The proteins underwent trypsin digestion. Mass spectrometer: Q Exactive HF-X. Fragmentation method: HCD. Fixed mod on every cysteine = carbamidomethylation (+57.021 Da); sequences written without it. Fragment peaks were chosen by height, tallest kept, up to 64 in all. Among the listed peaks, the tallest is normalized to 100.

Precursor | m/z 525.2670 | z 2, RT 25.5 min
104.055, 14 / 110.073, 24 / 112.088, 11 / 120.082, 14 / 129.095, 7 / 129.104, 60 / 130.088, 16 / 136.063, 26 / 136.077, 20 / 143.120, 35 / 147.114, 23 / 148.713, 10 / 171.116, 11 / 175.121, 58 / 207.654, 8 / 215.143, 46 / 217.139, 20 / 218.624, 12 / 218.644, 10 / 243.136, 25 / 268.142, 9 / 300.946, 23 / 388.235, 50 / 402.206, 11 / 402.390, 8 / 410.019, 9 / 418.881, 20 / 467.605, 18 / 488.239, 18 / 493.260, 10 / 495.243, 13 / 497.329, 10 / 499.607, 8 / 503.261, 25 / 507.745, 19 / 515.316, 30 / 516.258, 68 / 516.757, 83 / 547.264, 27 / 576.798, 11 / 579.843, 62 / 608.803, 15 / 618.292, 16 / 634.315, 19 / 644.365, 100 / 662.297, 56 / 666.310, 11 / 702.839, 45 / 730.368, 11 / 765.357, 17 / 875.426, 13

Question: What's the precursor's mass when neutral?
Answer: M = (m/z − 1.00728) × 2 = 1048.519 Da.

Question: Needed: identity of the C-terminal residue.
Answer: Arginine (R)

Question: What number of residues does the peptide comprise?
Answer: The peptide is 8 residues long.

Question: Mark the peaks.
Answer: y1 = 175.121, y3 = 388.235, y4 = 503.261, y5 = 618.292, y6 = 765.357, b4 = 547.264, b5 = 662.297, b2-NH3 = 268.142, prec-H2O²⁺ = 516.258, prec-NH3²⁺ = 516.757, imm. R-NH3 = 112.088, imm. F = 120.082

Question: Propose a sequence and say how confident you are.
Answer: QRFDDVNR
Confidence: 0.99

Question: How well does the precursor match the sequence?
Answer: Calculated m/z: 525.2598; error: +13.7 ppm.

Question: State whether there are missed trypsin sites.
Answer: 1 found, after R2.

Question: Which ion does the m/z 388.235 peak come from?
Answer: m/z 388.235 is labelled y3, which refers to the last 3 residues (VNR), charge 1+.

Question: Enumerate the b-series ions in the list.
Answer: b4 and b5.